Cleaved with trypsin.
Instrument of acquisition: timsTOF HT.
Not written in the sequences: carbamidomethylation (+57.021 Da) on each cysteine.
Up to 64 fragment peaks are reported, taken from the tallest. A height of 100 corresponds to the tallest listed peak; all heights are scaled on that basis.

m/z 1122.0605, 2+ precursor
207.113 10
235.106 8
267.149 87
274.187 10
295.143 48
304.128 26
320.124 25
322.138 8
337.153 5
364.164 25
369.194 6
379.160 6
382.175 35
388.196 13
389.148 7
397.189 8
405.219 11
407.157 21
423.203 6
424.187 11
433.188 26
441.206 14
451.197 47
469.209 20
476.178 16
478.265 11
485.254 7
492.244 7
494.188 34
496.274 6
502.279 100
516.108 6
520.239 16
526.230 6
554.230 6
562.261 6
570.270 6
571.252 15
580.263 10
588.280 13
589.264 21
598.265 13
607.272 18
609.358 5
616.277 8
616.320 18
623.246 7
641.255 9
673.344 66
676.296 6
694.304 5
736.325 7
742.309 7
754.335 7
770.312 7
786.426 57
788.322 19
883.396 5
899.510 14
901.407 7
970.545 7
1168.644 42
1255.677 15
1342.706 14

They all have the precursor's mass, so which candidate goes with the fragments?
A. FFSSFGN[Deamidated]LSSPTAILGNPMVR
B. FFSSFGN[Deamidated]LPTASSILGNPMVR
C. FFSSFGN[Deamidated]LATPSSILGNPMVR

Final answer: A, FFSSFGN[Deamidated]LSSPTAILGNPMVR. Matched b and y ions: 16 for A, 13 for B and 13 for C.

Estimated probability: 0.98
Ion assignments:
274.187  y(2)
502.279  y(4)
616.320  y(5)
673.344  y(6)
786.426  y(7)
899.510  y(8)
970.545  y(9)
1168.644  y(11)
1255.677  y(12)
1342.706  y(13)
295.143  b(2)
382.175  b(3)
469.209  b(4)
616.277  b(5)
788.322  b(7)
901.407  b(8)
388.196  y(3)-NH3
485.254  y(4)-NH3
364.164  b(3)-H2O
451.197  b(4)-H2O
598.265  b(5)-H2O
770.312  b(7)-H2O
883.396  b(8)-H2O
267.149  a(2)
588.280  a(5)
207.113  int(FS-CO)
235.106  int(FS)
304.128  int(FSS-H2O)
320.124  int(FGN[Deamidated])
322.138  int(FSS)
379.160  int(SSFG)
407.157  int(SFGN[Deamidated])